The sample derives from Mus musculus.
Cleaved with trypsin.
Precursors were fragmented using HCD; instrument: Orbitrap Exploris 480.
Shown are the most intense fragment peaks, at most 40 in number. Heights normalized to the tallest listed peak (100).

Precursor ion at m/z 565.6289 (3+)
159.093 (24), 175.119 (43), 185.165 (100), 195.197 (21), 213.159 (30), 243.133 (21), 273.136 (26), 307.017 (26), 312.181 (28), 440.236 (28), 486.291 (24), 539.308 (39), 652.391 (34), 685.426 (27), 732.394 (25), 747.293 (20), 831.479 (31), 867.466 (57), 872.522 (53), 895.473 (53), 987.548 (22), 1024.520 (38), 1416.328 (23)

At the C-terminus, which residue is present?
Arginine (R).

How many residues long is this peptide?
Length: 14 residues.

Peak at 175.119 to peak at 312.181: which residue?
Spacing 137.062 -> histidine (H), residue mass 137.059.

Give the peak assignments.
y1 175.119, a2 185.165, b2 213.159, int LE 243.133, y2 312.181, y3 440.236, y4 539.308, y5 652.391, y7 895.473, y8 1024.520

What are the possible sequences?
VLESELEDQLVQHR
Probability: 0.99

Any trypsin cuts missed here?
It has none.

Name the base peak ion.
m/z 185.165 = a2; the first 2 residues (VL), charge 1+, minus CO.